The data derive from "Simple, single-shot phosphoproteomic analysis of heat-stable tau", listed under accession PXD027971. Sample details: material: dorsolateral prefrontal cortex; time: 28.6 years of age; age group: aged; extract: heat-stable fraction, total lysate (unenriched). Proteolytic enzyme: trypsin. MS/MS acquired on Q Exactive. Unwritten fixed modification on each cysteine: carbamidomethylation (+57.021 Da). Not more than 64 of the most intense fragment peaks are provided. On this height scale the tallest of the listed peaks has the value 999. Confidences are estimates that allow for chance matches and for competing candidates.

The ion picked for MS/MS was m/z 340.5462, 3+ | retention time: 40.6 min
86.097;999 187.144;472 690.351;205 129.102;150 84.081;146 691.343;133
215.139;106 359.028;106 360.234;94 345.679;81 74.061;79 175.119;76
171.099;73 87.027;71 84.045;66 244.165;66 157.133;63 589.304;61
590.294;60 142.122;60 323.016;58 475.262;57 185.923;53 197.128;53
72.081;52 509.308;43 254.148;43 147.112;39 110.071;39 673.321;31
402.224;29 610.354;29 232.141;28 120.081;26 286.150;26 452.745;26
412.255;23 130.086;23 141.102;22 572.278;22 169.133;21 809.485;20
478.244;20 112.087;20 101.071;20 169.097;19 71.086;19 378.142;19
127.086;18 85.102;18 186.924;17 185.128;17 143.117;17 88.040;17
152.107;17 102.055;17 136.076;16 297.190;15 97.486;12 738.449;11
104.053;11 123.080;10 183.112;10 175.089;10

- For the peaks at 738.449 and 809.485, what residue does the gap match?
  The step is 71.036; alanine (A) has residue mass 71.037 and matches it.

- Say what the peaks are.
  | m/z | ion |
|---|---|
| 86.097 | imm(L/I) |
| 129.102 | y1-18 |
| 84.081 | imm(K-17) |
| 74.061 | y1^2 |
| 244.165 | y2 |
| 197.128 | b4-17^2 |
| 509.308 | y5 |
| 147.112 | y1 |
| 610.354 | y6 |
| 412.255 | y4 |
| 130.086 | y1-17 |
| 809.485 | y8 |
| 297.190 | y3-18 |
| 738.449 | y7 |

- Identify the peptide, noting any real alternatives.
  1. IPAKTPPAPK (firm)

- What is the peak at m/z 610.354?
  m/z 610.354, ion y6, the last 6 residues (TPPAPK), charge 1+.

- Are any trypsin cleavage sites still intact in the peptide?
  Missed cleavages: 1; C-terminal to K4.

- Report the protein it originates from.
  Microtubule-associated protein tau (MAPT, P57786, Macaca mulatta), residues 171 to 180 (other genes whose proteins hold it: 1).